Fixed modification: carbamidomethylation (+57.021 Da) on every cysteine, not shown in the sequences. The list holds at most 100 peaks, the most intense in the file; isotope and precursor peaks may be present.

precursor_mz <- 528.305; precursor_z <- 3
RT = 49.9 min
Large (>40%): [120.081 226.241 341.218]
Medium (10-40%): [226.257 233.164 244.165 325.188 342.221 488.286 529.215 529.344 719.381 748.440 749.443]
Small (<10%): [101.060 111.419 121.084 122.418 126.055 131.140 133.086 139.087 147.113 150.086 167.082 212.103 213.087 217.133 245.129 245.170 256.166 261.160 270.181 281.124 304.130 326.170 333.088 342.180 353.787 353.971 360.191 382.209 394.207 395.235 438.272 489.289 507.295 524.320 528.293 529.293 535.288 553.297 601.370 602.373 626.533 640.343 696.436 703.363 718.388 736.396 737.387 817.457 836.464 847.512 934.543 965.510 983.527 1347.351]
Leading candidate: PNLLGGPSVFIFPPK
Estimated probability: 99%
Elemental formula: C78H119N17O18
Calculated mass: 1581.8919 Da
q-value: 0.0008
Observed mass: 1581.893 Da
Termini: one end was not made by the enzyme
Residues the ladder does not order: P1-N2, G5-P7
What each peak is:
341.22  y3
120.08  imm(F)
488.29  y4
748.44  y6
244.17  y2
342.22  y3 iso1
233.16  int FI-CO
749.44  y6 iso1
325.19  b3
719.38  b8-NH3
601.37  y5
245.13  int FP
121.08  imm(F) iso1
489.29  y4 iso1
535.29  b6-NH3
507.30  y9-H2O^2
602.37  y5 iso1
261.16  int FI
212.10  b2
718.39  b8-H2O
736.40  b8
147.11  y1
965.51  b10-NH3
934.54  y8
817.46  b9-H2O
217.13  int FP-CO
245.17  y2 iso1
847.51  y7
438.27  b4
342.18  int FPP

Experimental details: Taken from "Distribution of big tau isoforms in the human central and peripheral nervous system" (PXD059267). Species: Homo sapiens. Cleavage enzyme: trypsin. Note that the data were acquired on Orbitrap Exploris 480 with HCD fragmentation.